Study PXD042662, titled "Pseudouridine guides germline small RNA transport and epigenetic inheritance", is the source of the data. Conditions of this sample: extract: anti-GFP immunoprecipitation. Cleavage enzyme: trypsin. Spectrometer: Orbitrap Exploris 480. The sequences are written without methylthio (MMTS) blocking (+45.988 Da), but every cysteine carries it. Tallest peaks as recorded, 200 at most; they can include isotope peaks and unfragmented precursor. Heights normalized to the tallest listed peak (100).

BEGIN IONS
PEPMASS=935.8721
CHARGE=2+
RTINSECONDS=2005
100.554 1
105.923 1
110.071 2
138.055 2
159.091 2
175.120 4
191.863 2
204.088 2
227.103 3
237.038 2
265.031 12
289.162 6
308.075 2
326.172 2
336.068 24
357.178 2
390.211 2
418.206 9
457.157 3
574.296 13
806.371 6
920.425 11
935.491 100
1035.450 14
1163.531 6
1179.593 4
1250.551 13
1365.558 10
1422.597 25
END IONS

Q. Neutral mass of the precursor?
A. Mass (neutral) 1869.730 Da, computed as (m/z − 1.00728) × 2.

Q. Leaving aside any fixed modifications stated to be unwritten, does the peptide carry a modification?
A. No, none to report.

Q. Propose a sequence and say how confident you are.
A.
  CDALGDSQDNTMGVENR	almost certain, 99%

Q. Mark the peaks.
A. y1 = 175.120, a2 = 237.038, b2 = 265.031, y2 = 289.162, a3 = 308.075, b3 = 336.068, DALG internal = 357.178, y3 = 418.206, y5 = 574.296, y7 = 806.371, y8 = 920.425, y9 = 1035.450, y10 = 1163.531, y11 = 1250.551, y12 = 1365.558, y13 = 1422.597